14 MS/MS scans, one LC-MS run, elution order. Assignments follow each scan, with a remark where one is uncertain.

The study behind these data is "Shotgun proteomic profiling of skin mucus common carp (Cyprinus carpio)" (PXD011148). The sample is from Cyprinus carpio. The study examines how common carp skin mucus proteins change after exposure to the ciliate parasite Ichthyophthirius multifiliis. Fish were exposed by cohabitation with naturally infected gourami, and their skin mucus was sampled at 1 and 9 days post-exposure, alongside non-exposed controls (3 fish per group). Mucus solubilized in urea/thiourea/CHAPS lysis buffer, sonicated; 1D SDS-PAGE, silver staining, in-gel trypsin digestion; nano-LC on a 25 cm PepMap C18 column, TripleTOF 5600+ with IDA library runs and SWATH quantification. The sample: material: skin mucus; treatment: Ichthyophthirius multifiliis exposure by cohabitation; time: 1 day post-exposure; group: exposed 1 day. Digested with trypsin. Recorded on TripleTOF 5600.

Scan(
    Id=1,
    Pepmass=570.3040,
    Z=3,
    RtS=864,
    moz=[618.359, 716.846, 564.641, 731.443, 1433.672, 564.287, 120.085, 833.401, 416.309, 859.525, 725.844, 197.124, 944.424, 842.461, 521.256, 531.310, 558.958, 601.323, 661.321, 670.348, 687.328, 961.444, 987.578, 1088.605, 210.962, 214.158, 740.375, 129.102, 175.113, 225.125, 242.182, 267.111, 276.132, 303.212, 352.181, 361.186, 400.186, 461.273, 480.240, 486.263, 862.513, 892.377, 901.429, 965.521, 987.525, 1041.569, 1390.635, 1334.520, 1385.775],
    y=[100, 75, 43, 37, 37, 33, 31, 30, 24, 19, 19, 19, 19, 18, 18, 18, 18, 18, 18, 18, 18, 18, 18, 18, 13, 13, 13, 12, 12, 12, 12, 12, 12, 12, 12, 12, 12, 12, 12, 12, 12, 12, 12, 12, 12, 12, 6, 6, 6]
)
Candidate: QIQNHTQQLSDLKR [very likely, 90%]
Explained peaks: 618.359 = y5 | 564.641 = precursor-17^3+ | 731.443 = y6 | 833.401 = b7-17 | 842.461 = y7-17 | 601.323 = y5-17 | 670.348 = y11^2+ | 961.444 = b8-17 | 987.578 = y8 | 1088.605 = y9 | 214.158 = a2 | 225.125 = b2-17 | 303.212 = y2

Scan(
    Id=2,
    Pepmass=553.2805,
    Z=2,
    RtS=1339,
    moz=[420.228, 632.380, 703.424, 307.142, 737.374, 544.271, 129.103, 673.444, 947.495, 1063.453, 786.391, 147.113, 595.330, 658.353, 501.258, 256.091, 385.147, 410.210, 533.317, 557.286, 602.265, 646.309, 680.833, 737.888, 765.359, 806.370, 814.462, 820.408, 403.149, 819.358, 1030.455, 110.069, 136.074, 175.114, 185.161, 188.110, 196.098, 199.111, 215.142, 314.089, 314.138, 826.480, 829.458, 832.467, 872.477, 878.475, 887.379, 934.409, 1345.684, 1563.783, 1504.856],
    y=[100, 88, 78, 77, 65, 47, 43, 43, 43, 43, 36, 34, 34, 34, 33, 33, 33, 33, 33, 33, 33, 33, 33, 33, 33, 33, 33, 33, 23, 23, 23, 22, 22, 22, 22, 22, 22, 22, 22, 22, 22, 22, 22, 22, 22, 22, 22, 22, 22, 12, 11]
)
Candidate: ASDEAVILC(+57.02)K [near certain, 99%]
Explained peaks: 420.228 = y3 | 632.380 = y5 | 703.424 = y6 | 307.142 = y2 | 544.271 = precursor-18^2+ | 129.103 = y1-18 | 947.495 = y8 | 147.113 = y1 | 256.091 = b3-18 | 533.317 = y4 | 814.462 = y7-18 | 403.149 = b4 | 832.467 = y7

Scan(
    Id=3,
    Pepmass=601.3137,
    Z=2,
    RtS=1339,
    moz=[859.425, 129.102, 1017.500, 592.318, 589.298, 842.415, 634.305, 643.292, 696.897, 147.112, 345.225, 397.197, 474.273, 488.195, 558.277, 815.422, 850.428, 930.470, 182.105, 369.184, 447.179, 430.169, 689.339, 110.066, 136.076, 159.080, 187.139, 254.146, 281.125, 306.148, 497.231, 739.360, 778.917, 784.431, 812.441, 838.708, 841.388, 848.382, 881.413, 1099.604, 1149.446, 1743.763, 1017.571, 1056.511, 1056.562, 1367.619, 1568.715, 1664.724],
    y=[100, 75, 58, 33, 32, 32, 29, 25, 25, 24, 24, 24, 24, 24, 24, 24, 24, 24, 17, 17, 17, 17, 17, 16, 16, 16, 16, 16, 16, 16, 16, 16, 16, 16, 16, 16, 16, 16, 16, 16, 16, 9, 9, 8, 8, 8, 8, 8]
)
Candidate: ALSAGNVDEAVR [near certain, 99%]
Explained peaks: 859.425 = y8 | 1017.500 = y10 | 592.318 = precursor-18^2+ | 589.298 = y5 | 842.415 = y8-17 | 345.225 = y3 | 474.273 = y4 | 930.470 = y9 | 497.231 = b6-17

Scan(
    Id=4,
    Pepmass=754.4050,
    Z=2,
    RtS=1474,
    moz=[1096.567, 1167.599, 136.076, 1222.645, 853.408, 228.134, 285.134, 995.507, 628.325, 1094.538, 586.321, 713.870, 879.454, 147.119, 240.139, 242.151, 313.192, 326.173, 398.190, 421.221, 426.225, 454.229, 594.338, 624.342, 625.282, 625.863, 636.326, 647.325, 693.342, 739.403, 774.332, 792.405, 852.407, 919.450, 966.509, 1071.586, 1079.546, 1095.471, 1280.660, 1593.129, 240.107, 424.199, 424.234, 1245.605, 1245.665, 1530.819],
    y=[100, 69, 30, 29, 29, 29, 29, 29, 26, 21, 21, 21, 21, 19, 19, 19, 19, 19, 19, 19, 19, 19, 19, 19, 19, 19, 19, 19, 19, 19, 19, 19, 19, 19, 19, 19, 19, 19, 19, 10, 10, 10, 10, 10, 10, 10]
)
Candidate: GAVLATELKNNSYK [very likely, 90%]
Explained peaks: 1096.567 = y9 | 1167.599 = y10 | 136.076 = immonium Y | 228.134 = b3 | 995.507 = y8 | 624.342 = b7-18 | 625.282 = y5 | 1079.546 = y9-17 | 1280.660 = y11

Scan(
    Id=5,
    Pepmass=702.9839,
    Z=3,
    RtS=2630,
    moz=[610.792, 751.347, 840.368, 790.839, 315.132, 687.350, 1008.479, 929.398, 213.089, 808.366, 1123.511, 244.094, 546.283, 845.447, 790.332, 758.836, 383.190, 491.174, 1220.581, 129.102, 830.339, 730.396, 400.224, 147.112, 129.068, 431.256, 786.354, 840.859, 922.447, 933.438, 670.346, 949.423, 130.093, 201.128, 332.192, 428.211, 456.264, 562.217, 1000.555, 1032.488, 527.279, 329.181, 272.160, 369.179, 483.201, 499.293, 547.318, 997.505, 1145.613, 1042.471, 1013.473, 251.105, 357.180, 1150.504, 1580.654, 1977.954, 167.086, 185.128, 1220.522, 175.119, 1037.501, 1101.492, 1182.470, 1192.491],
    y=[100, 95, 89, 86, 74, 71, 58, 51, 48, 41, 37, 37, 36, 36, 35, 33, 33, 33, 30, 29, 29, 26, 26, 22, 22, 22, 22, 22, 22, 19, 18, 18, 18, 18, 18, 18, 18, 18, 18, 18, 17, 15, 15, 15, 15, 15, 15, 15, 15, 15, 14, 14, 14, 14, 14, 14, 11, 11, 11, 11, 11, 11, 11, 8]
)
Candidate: AGADIVGVNC(+57.02)HFDPM(+15.99)TC(+57.02)VK [very likely, 90%]
Explained peaks: 751.347 = y6 | 840.368 = y14^2+ | 790.839 = y13^2+ | 315.132 = b4 | 687.350 = y6-64 | 808.366 = y14-64^2+ | 244.094 = GAD internal | 758.836 = y13-64^2+ | 129.102 = y1-18 | 147.112 = y1 | 129.068 = b2 | 428.211 = b5 | 527.279 = b6 | 1150.504 = y9 | 1580.654 = y13

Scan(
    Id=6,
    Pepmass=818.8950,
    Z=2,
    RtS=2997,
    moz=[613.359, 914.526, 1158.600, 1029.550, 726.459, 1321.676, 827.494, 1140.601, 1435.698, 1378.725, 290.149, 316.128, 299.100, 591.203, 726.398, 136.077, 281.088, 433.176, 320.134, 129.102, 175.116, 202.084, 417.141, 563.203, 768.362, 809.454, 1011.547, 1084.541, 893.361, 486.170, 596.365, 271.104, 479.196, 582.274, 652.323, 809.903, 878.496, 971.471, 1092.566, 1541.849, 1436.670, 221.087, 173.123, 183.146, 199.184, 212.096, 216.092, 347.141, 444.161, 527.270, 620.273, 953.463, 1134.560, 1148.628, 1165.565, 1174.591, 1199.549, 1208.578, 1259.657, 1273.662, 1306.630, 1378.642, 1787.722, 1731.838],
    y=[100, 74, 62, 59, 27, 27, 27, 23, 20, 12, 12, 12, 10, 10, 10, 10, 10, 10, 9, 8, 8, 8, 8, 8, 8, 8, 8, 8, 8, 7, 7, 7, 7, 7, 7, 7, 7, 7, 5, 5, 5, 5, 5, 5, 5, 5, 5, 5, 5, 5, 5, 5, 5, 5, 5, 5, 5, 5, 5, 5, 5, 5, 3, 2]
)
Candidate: SNGGYEDSTLPLIDR [near certain, 99%]
Explained peaks: 613.359 = y5 | 914.526 = y8 | 1158.600 = y10 | 1029.550 = y9 | 726.459 = y6 | 1321.676 = y11 | 827.494 = y7 | 1140.601 = y10-18 | 1435.698 = y13 | 290.149 = y2 | 316.128 = b4 | 299.100 = b4-17 | 591.203 = b6-17 | 136.077 = immonium Y | 175.116 = y1 | 202.084 = b2 | 1011.547 = y9-18 | 479.196 = b5 | 652.323 = y11-18^2+ | 809.903 = precursor-18^2+

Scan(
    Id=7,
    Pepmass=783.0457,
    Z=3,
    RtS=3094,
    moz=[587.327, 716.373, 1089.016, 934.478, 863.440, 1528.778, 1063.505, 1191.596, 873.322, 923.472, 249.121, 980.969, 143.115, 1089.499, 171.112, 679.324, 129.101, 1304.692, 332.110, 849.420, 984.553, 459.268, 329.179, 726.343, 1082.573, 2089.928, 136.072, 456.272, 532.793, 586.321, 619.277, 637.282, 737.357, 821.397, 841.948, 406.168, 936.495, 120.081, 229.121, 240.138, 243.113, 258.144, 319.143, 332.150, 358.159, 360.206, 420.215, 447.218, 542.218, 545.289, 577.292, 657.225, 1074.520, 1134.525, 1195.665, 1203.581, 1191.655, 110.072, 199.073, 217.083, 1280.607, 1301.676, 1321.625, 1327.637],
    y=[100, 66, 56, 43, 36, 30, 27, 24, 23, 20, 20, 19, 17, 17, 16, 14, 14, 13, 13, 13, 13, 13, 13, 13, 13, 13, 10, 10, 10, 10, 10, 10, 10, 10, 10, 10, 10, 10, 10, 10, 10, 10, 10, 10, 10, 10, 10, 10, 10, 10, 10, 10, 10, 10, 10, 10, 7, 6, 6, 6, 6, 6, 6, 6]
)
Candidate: GLSEDTTDHSLKEAFEGAVNAR [near certain, 99%]
Explained peaks: 587.327 = y6 | 716.373 = y7 | 1089.016 = y20^2+ | 934.478 = y9 | 863.440 = y8 | 1528.778 = y14 | 1063.505 = y10 | 1191.596 = y11 | 923.472 = y17^2+ | 980.969 = y18^2+ | 143.115 = a2 | 171.112 = b2 | 1304.692 = y12 | 332.110 = SED internal | 459.268 = y4 | 726.343 = y20^3+ | 120.081 = immonium F | 240.138 = b3-18 | 258.144 = b3 | 360.206 = y3 | 110.072 = immonium H | 199.073 = SE-18 internal | 217.083 = SE internal

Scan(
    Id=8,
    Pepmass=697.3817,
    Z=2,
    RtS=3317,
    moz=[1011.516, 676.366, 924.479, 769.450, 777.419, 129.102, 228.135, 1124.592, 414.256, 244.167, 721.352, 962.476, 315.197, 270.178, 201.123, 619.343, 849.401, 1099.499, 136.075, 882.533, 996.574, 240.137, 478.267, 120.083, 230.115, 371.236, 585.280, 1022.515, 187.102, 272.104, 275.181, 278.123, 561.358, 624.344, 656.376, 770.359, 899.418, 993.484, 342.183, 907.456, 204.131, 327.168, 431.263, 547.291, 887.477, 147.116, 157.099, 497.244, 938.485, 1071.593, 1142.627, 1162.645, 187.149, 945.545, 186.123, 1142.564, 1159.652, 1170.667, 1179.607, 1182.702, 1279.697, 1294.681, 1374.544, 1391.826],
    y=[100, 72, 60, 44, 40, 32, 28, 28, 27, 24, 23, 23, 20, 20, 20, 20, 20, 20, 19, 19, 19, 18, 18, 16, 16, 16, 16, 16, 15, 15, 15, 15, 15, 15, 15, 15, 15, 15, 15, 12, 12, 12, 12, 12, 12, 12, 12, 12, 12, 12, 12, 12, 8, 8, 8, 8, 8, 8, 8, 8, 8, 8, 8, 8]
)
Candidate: VGLLSFTGSTQVGK [very likely, 90%]
Explained peaks: 1011.516 = y10 | 676.366 = y7 | 924.479 = y9 | 777.419 = y8 | 129.102 = a2 | 1124.592 = y11 | 270.178 = b3 | 619.343 = y6 | 120.083 = immonium F | 993.484 = y10-18 | 907.456 = y9-17 | 204.131 = y2 | 431.263 = y4 | 157.099 = b2 | 497.244 = y10-18^2+ | 186.123 = y2-18 | 1294.681 = y13

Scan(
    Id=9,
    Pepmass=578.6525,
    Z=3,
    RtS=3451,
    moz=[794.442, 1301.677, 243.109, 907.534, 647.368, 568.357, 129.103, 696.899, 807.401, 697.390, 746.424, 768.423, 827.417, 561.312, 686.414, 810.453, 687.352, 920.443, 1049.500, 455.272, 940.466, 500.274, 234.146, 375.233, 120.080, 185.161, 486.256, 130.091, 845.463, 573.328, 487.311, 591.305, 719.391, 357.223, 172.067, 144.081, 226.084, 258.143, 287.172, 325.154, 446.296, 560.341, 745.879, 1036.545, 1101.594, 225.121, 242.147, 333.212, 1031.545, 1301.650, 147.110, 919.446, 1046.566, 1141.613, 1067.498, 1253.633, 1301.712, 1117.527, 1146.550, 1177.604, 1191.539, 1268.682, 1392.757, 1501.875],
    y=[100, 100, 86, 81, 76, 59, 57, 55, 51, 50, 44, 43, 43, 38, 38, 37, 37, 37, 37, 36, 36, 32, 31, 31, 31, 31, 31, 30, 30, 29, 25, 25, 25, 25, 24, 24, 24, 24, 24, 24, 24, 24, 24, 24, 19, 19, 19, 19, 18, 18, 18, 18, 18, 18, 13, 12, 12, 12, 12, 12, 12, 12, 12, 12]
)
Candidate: NGAVIDKELFSNIVSK [near certain, 99%]
Explained peaks: 794.442 = y7 | 243.109 = b3 | 907.534 = y8 | 647.368 = y6 | 129.103 = y1-18 | 696.899 = y12^2+ | 746.424 = y13^2+ | 827.417 = b8 | 810.453 = y15^2+ | 234.146 = y2 | 120.080 = immonium F | 486.256 = IDKE internal | 226.084 = b3-17 | 325.154 = b4-17 | 446.296 = y4 | 560.341 = y5 | 333.212 = y3 | 147.110 = y1 | 1392.757 = y12

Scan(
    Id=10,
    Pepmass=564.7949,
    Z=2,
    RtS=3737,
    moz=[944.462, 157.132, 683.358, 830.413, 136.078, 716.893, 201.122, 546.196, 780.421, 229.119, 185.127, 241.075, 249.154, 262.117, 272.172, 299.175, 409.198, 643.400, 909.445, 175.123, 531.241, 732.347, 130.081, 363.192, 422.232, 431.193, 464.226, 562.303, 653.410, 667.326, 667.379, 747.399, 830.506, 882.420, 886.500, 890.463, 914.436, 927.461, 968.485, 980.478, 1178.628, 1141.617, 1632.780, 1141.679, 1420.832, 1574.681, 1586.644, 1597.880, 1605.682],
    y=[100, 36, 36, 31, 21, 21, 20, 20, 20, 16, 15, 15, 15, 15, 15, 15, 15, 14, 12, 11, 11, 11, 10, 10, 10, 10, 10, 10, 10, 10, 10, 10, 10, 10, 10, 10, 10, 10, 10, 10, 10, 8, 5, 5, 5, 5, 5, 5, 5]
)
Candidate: AINFNFGFAK [very likely, 90%]
Explained peaks: 944.462 = y8 | 157.132 = a2 | 683.358 = y6 | 830.413 = y7 | 201.122 = y2-17 | 185.127 = b2 | 299.175 = b3 | 422.232 = y4 | 464.226 = y8-17^2+

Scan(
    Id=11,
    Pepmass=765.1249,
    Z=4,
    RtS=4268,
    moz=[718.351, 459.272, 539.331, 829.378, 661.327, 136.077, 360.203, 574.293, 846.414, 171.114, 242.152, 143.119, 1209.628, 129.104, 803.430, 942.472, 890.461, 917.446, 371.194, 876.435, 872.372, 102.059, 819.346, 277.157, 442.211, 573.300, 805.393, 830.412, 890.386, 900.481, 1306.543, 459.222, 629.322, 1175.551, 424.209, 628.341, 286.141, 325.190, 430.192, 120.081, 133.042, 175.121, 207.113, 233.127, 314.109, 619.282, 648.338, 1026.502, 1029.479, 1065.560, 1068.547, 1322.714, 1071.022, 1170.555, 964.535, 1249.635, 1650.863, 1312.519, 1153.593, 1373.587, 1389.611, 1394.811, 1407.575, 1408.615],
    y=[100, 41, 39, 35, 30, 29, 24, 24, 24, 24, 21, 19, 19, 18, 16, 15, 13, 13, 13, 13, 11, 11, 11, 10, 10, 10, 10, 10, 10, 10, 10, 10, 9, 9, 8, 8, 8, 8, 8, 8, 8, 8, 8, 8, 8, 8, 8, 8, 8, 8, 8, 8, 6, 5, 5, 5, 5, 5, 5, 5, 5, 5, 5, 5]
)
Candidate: GIAYLEFKSEAIAEKTMEEAQGSDVQGR [near certain, 99%]
Explained peaks: 718.351 = y7 | 459.272 = y4 | 829.378 = y8-17 | 661.327 = y6 | 136.077 = immonium Y | 360.203 = y3 | 574.293 = y5 | 846.414 = y8 | 171.114 = b2 | 242.152 = b3 | 143.119 = a2 | 1209.628 = b11 | 917.446 = y9 | 277.157 = YL internal | 459.222 = y9^2+ | 629.322 = b6-18 | 1175.551 = y11 | 628.341 = b17^3+ | 430.192 = SDVQ internal | 120.081 = immonium F | 175.121 = y1 | 1029.479 = y10-17 | 1322.714 = b12 | 1071.022 = b19^2+ | 1170.555 = b21^2+ | 1650.863 = b15 | 1389.611 = y13-18

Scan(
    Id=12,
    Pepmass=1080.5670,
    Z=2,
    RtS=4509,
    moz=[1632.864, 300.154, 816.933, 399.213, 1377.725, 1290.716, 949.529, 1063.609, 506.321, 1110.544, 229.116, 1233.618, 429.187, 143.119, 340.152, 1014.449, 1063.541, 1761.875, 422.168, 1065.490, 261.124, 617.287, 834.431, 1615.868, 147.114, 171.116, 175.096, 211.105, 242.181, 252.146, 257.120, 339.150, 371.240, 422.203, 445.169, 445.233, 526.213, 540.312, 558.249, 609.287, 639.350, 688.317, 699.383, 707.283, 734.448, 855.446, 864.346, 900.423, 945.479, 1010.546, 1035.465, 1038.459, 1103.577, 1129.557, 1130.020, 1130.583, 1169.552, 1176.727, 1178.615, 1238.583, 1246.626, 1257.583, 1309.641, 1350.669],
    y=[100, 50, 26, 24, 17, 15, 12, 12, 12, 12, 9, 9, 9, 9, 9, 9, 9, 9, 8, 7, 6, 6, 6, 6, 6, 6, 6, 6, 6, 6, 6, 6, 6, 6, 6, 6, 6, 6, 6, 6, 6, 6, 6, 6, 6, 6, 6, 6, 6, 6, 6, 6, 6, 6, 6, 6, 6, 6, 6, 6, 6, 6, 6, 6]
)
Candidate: AVEVEPSASNLNTNDIFVLK [very likely, 90%]
Explained peaks: 1632.864 = y15 | 300.154 = b3 | 816.933 = y15^2+ | 1377.725 = y12 | 1290.716 = y11 | 949.529 = y8 | 229.116 = VE internal | 143.119 = a2 | 1761.875 = y16 | 147.114 = y1 | 445.169 = NTND internal | 734.448 = y6

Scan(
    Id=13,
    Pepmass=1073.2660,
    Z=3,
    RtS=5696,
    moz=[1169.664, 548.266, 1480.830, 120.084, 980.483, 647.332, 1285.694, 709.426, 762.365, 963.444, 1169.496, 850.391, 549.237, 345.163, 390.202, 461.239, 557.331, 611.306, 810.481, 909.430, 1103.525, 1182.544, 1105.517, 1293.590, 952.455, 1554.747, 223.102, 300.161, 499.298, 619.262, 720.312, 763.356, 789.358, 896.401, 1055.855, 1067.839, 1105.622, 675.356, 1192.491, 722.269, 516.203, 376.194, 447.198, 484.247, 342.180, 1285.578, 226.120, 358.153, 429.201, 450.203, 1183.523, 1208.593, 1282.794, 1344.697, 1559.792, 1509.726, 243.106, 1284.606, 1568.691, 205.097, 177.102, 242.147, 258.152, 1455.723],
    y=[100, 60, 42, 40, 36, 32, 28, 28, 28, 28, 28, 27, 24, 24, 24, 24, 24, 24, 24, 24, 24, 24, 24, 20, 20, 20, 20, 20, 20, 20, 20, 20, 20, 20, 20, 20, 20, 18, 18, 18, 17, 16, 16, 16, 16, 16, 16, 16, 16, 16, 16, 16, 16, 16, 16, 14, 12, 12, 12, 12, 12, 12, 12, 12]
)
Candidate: GELSTIKSEVLQPIQNPTLPYVTPIPGGLR [toss-up, 60%] or something unlisted [toss-up, 40%]
Explained peaks: 1169.664 = y11 | 1285.694 = b12 | 709.426 = y7 | 810.481 = y8 | 499.298 = y5

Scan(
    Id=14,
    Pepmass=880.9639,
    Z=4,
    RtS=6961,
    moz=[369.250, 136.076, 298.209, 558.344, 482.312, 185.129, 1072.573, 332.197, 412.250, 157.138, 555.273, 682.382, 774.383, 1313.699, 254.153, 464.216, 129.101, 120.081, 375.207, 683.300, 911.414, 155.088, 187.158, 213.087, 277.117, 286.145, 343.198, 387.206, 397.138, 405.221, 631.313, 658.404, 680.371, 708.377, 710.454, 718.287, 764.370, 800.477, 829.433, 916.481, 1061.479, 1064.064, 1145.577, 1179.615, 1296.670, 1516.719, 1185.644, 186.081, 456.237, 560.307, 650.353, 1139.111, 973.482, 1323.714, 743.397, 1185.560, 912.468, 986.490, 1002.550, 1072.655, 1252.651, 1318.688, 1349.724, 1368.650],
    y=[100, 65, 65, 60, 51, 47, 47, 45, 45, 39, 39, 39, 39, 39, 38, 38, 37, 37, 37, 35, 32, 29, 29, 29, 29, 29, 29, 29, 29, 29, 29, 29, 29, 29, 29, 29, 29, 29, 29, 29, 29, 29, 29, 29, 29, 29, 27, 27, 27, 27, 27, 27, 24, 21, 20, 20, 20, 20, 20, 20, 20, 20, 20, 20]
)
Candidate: AIIAIVEVFEEYAGTDEQKTQLSNAELGQLIK [toss-up, 60%] or something unlisted [toss-up, 40%]
Explained peaks: 369.250 = b4 | 136.076 = immonium Y | 298.209 = b3 | 185.129 = b2 | 1072.573 = y20^2+ | 129.101 = y1-18 | 120.081 = immonium F | 343.198 = TQL internal | 710.454 = b7 | 800.477 = y7 | 1064.064 = y20-17^2+ | 1145.577 = y21-17^2+